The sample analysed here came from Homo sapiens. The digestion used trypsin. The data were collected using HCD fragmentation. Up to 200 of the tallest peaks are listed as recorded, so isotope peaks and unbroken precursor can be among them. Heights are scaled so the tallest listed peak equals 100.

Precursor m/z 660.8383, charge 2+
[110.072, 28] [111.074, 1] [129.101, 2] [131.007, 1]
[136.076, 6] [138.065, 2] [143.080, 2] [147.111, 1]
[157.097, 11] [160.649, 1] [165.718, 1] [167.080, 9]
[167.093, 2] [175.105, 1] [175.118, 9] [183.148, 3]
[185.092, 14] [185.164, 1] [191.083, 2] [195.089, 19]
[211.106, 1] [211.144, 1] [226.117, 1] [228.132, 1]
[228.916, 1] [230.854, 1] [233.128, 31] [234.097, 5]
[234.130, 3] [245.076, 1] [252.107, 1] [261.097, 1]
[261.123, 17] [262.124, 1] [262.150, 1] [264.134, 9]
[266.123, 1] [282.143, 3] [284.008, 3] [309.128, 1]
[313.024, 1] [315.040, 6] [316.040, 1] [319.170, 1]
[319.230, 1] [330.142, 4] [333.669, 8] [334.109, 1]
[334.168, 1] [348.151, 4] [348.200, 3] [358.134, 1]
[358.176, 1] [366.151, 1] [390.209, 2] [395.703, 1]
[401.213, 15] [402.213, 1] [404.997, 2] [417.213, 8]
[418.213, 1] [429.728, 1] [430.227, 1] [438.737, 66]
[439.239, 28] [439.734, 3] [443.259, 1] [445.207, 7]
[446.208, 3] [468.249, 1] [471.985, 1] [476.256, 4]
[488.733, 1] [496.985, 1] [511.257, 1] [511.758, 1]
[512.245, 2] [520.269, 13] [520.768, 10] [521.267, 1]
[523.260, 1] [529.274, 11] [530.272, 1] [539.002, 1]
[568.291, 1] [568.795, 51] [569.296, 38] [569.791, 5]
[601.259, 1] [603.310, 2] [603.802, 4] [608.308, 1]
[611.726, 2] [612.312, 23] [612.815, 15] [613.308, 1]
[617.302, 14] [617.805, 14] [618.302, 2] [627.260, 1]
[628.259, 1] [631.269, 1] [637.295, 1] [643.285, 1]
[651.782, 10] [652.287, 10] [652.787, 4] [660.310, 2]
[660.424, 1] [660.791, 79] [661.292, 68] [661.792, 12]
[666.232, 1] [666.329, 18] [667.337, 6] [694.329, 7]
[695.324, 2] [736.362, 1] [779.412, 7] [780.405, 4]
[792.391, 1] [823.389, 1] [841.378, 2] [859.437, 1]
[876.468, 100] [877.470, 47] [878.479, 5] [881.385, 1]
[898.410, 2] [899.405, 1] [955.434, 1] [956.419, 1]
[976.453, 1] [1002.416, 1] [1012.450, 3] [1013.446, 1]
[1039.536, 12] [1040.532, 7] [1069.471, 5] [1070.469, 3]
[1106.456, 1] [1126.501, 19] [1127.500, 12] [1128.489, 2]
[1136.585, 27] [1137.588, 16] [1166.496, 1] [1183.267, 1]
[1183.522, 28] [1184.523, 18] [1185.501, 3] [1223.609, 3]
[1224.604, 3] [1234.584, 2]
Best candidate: PSPYPLHQPER
ID confidence: 99%
Modified residues: none; Elemental formula: C60H89N17O17; Matched intensity: 62%; Protein match: F-box only protein 42 (FBXO42, Q6P3S6); Position in protein: 195-205; Neutral mass: 1319.662 Da; Stretches of unproven order: P9-E10
Assigned peaks: 110.072 [Imm-H] | 111.074 [Imm-H isotope] | 136.076 [Imm-Y] | 157.097 [a2] | 167.080 [b2-H2O] | 175.118 [y1] | 183.148 [int. PL-CO] | 185.092 [b2] | 211.144 [int. PL] | 226.117 [int. QP] | 233.128 [int. PY-CO] | 234.130 [int. PY-CO isotope] | 261.123 [int. PY] | 262.124 [int. PY isotope] | 264.134 [b3-H2O] | 266.123 [int. HQ] | 282.143 [b3] | 333.669 [y5 2+] | 334.168 [y5 2+ isotope] | 348.200 [int. PLH] | 358.176 [int. PYP] | 390.209 [y6 2+] | 401.213 [y3] | 402.213 [y3 isotope] | 417.213 [a4] | 418.213 [a4 isotope] | 429.728 [y7-H2O 2+] | 430.227 [y7-H2O 2+ isotope] | 438.737 [y7 2+] | 439.239 [y7 2+ isotope] | 445.207 [b4] | 446.208 [b4 isotope] | 511.257 [y4-H2O] | 512.245 [y4-NH3] | 520.269 [y8 2+] | 520.768 [y8 2+ isotope] | 521.267 [y8 2+ 2nd isotope] | 529.274 [y4] | 530.272 [y4 isotope] | 568.795 [y9 2+] | 569.296 [y9 2+ isotope] | 603.310 [y10-H2O 2+] | 603.802 [y10-NH3 2+] | 612.312 [y10 2+] | 612.815 [y10 2+ isotope] | 666.329 [y5] | 667.337 [y5 isotope] | 779.412 [y6] | 859.437 [y7-NH3] | 876.468 [y7] | 877.470 [y7 isotope] | 878.479 [y7 2nd isotope] | 1039.536 [y8] | 1040.532 [y8 isotope] | 1136.585 [y9] | 1137.588 [y9 isotope] | 1223.609 [y10] | 1224.604 [y10 isotope]